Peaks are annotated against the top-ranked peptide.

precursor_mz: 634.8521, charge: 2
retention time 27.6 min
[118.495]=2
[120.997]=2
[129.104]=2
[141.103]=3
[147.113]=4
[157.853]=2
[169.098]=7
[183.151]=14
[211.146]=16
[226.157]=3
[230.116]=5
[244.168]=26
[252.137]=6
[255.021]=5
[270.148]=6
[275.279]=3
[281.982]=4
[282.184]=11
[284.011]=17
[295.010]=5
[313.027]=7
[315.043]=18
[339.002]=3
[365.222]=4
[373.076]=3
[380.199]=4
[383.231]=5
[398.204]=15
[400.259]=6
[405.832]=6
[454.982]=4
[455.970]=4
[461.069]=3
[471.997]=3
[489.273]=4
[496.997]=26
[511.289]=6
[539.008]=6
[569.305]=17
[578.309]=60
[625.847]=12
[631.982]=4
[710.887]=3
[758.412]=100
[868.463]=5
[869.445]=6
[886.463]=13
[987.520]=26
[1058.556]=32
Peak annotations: 147.113 is y1, 244.168 is y2, 489.273 is y5, 758.412 is y8, 886.463 is y9, 987.520 is y10, 1058.556 is y11, 578.309 is y12^2, 211.146 is b2, 282.184 is b3, 383.231 is b4, 511.289 is b5, 129.104 is y1-H2O, 226.157 is y2-H2O, 868.463 is y9-H2O, 869.445 is y9-NH3, 569.305 is y12-H2O^2, 365.222 is b4-H2O, 183.151 is a2, 625.847 is parent-H2O^2, 141.103 is int. PA-CO, 169.098 is int. PA, 230.116 is int. TQ, 252.137 is int. PAT-H2O, 270.148 is int. PAT, 398.204 is int. PATQ
ID: LPATQPTASSAPK [0.99]
Modifications: none | Formula: C55H93N15O19 | Calculated monoisotopic mass: 1267.6772 Da | Matched intensity: 75% | Backbone bonds with an ion: 8 of 12 | Source protein: H2.0-like homeobox protein (HLX, Q14774) | Residues: 464-476 | Organism: Homo sapiens

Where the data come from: The sample material stems from Homo sapiens. The fragments were produced by HCD.